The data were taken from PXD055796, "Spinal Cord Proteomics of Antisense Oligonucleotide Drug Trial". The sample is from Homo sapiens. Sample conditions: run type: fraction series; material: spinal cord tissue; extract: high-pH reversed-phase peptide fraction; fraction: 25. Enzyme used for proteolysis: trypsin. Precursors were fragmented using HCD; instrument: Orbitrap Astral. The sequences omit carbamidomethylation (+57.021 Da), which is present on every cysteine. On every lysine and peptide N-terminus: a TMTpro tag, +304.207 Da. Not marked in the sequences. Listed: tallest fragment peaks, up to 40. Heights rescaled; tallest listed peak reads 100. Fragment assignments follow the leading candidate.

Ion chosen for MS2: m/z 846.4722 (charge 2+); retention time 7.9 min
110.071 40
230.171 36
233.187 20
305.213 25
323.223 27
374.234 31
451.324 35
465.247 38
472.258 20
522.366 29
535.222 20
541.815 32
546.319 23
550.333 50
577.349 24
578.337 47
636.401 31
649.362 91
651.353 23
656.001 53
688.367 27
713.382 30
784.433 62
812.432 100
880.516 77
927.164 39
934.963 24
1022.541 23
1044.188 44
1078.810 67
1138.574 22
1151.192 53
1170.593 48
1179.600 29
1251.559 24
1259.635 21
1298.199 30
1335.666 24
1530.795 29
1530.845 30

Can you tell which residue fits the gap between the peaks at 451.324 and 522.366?
Peak-to-peak difference 71.042; matches alanine (A), residue mass 71.037.

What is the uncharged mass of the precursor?
1690.930 Da, where the mass equals 2 times (m/z − 1.00728).

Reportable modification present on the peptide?
Modifications to report: none.

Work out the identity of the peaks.
ion	m/z
intact tag	305.213
y1	451.324
b1	465.247
y2	522.366
a2	550.333
b2	578.337
y3	636.401
b3	649.362
a4	784.433
b4	812.432
y5	880.516
b7	1170.593

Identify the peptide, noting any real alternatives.
CIAYPFNAK (0.99)